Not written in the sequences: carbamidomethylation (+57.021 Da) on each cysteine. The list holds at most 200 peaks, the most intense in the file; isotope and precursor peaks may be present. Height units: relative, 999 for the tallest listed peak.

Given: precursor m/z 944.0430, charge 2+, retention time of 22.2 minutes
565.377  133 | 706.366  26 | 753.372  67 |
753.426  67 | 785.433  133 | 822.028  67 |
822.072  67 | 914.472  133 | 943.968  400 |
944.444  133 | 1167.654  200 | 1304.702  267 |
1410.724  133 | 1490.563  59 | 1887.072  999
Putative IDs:
1) IVVATVHGPANNILLAER (0.60)
Fragment annotation: y11 at 1167.654, y12 +H at 1304.702, b6-H2O at 565.377, p at 1887.072

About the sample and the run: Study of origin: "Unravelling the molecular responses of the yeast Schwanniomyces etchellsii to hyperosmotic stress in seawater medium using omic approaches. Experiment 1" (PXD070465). Sample details: organism: Schwanniomyces etchellsii; strain: CECT 11406; material: yeast cells. Digestion enzyme: trypsin. Spectra from TripleTOF 6600+.